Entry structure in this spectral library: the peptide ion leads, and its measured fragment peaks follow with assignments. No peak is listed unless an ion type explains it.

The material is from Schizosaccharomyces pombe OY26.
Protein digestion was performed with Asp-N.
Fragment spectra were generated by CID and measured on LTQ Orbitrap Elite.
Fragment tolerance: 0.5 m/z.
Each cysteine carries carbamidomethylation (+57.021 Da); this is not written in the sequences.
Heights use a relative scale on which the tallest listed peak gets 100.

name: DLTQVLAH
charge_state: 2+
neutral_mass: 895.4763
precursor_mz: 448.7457
masses: [723.4,670.3,669.3,668.3,652.3,567.3,557.2,550.2,340.2,334.7,330.1,325.7,312.0,229.0,227.0,201.1,156.0]
heights: [12,9,14,100,6,42,17,13,35,60,18,61,11,40,25,55,21]
ion: ["b7-H2O","b6","y6 M+1","y6","b6-H2O","y5","b5","y5-NH3","y3","y6^2+","b3","y6-H2O^2+","b3-H2O","b2","y2","a2","y1"]
Probability correct: 0.99

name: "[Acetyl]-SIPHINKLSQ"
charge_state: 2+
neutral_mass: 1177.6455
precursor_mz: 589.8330
masses: [936.4,927.5,839.4,703.4,702.4,477.2,468.9,420.6,234.1]
heights: [10,5,5,7,16,5,100,14,5]
ion: ["y8","b8-H2O","y7","y6 M+1","y6","b4","y8^2+","y7^2+","y2"]
Probability correct: 0.99

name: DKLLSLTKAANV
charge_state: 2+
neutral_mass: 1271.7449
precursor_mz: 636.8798
masses: [1041.5,1029.5,917.5,916.5,899.5,804.4,803.4,786.4,753.4,716.4,670.4,604.4,603.4,579.3,557.3,502.3,470.3,357.2,339.2,226.0]
heights: [26,40,25,75,23,41,100,20,17,47,23,20,73,70,24,23,42,33,32,18]
ion: ["b10","y10","y9 M+1","y9","b8","y8 M+1","y8","y8-NH3","b7-H2O","y7","b6","y6 M+1","y6","y11^2+","b5","y5","b4","b3","b3-H2O","b2-H2O"]
Probability correct: 0.99